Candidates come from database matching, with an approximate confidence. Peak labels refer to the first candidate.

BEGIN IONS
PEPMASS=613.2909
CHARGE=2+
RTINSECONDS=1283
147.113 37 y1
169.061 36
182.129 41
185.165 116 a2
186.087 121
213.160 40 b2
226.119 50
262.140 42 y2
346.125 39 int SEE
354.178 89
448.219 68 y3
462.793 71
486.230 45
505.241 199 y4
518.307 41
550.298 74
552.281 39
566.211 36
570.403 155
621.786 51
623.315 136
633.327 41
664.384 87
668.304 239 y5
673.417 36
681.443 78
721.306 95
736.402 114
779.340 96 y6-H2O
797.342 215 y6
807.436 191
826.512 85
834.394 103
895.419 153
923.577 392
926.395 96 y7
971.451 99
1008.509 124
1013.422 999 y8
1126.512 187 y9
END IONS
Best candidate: VLSEEYGWDK
Confidence: high
Alternatives: none in contention
Modified residues: none
Chemical formula: C56H80N12O19
Monoisotopic mass: 1224.5663 Da
Cleavages seen: 9 of 9
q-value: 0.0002
Order taken from the database: none

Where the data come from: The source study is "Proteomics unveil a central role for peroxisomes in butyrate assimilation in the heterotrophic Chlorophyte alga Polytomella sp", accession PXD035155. Sample from Polytomella sp. SAG 198.80. The sample: strain: SAG 198.80; material: cells; medium: HAP medium with acetate (1 gC/L); time: exponential growth phase. The peptides come from proteins digested with trypsin. Measured on Q Exactive HF.